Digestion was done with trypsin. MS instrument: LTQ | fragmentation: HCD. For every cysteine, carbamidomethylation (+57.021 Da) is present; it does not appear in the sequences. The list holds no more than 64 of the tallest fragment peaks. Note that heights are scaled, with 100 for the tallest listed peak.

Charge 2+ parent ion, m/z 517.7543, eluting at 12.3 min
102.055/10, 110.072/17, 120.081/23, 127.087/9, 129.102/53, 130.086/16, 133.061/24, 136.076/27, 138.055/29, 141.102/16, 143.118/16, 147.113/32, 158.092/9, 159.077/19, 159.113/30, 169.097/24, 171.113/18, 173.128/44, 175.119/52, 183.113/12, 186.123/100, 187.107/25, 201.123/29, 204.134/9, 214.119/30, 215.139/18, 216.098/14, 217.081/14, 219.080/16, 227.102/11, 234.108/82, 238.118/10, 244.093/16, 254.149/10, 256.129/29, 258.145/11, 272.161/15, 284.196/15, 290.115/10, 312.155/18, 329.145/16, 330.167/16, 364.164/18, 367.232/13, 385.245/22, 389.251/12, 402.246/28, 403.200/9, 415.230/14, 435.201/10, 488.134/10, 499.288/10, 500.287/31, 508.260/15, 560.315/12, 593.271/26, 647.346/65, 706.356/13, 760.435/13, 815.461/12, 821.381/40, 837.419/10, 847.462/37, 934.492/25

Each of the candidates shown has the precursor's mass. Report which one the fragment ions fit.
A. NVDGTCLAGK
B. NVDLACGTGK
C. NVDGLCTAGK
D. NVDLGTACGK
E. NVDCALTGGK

D
b and y ions with a match: 6 for A, 7 for B, 6 for C, 9 for D and 6 for E.

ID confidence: 0.90
Matched peaks:
y(1)-H2O 129.102
y(1)-NH3 130.086
y(1) 147.113
a(2) 186.123
y(2)-NH3 187.107
y(2) 204.134
b(2) 214.119
int(LGT-H2O) 254.149
int(LGT) 272.161
b(3) 329.145
y(3) 364.164
y(4) 435.201
y(6) 593.271
y(7) 706.356
y(8) 821.381